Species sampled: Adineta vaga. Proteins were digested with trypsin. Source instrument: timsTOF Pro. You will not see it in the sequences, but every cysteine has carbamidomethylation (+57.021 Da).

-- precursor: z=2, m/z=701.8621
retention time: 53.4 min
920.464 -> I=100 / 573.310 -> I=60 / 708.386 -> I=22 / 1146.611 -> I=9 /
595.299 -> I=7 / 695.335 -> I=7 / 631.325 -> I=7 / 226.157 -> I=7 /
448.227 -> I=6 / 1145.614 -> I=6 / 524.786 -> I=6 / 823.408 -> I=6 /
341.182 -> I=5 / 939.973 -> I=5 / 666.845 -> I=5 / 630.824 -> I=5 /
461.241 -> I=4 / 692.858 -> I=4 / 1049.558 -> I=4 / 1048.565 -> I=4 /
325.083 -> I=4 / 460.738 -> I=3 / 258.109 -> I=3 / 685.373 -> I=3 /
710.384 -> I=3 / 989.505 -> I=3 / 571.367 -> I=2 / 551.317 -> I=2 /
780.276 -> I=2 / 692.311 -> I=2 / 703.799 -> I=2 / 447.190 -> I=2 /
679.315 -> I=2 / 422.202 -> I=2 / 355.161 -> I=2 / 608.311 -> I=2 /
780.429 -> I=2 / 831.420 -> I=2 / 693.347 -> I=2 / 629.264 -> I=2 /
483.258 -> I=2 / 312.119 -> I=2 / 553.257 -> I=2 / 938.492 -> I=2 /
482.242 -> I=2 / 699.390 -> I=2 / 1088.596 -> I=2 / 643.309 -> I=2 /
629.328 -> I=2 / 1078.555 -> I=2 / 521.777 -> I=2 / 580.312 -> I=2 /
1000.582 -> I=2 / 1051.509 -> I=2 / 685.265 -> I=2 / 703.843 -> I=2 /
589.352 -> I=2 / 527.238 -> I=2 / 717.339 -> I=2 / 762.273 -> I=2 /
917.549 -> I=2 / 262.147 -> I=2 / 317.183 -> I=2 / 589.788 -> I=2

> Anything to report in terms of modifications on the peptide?
Negative.

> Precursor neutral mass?
M = (m/z − 1.00728) × 2 = 1401.710 Da.

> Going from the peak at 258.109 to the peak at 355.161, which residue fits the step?
Here the gap is 97.052, a match for proline (P) with its residue mass of 97.053.

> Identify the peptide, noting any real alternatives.
AADPKPDLFWSR
Est. probability: 99%

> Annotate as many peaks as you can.
262.15 → y2
448.23 → y3
595.30 → y4
708.39 → y5
823.41 → y6
920.46 → y7
460.74 → y7 2+
1048.57 → y8
524.79 → y8 2+
1145.61 → y9
573.31 → y9 2+
630.82 → y10 2+
258.11 → b3
355.16 → b4
483.26 → b5
580.31 → b6
695.34 → b7
692.86 → precursor-H2O 2+
693.35 → precursor-NH3 2+
226.16 → int. PK
341.18 → int. DPK
551.32 → int. PKPDL
631.33 → y10 2+ iso1

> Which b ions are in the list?
b3, b4, b5, b6 and b7.

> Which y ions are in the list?
y2, y3, y4, y5, y6, y7, y8, y9 and y10.

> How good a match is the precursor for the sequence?
Using the theoretical m/z of 701.8593, one obtains an error of +4.0 ppm.

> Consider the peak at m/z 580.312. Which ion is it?
The m/z 580.312 peak is b6, meaning the first 6 residues (AADPKP), charge 1+.